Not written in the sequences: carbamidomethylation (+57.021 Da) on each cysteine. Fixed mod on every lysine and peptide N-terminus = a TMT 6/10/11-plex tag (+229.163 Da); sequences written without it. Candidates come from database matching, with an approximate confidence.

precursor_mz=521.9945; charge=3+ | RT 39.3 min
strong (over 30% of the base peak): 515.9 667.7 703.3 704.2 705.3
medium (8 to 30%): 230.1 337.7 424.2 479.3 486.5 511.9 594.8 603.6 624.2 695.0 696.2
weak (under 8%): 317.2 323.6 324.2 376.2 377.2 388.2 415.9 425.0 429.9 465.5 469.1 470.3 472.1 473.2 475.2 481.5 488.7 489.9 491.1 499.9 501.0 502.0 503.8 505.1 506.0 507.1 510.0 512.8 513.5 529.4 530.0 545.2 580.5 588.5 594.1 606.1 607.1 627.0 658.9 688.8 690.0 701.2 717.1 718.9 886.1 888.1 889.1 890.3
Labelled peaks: b1 at 317.2, y1 at 376.2, y1 isotope at 377.2, b2 at 388.2, y3^2 at 424.2, b3 at 475.2, y4^2 at 488.7, precursor-18^3 at 515.9, b7^2 at 594.8, y7^2 at 624.2
First choice: SASLENKK
How sure: 0.90
Runners-up: nothing close
PTMs: only the fixed ones
Elemental formula: C60[13C]12H125N14[15N]3O20
Matched intensity: 15%
Bonds covered: 6 of 7
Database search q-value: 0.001
Protein match: Tight junction protein 1 (Tjp1, P39447)
Position in protein: 1275-1282
Species: Mus musculus

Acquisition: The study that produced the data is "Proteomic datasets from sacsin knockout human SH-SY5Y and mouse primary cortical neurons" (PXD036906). Species: Mus musculus. Digestion of the proteins employed trypsin. For these spectra the fragmentation method was CID. Low-resolution MS/MS; allow 0.5 m/z on fragment masses.